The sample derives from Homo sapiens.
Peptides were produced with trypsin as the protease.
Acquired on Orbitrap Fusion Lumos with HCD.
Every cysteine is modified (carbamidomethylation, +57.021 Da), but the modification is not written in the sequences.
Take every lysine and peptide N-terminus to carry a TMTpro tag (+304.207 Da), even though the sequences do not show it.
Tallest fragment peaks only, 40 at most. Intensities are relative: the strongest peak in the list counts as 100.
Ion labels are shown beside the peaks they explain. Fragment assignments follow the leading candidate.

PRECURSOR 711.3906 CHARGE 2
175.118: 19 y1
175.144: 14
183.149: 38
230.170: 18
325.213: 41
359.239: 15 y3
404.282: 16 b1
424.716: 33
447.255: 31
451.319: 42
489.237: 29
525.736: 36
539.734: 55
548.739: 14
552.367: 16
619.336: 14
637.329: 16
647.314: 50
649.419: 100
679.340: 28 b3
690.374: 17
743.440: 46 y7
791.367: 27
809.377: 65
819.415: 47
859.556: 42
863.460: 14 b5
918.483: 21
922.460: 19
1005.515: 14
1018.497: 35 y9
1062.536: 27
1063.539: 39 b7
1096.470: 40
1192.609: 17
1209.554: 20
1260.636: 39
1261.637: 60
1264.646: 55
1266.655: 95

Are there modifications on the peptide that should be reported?
No.

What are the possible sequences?
VCDIAAELAR (0.99)

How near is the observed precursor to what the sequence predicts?
The computed m/z is 711.3907; the error is therefore -0.2 ppm.

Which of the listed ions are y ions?
y1, y3, y7 and y9.

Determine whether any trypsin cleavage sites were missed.
There are none.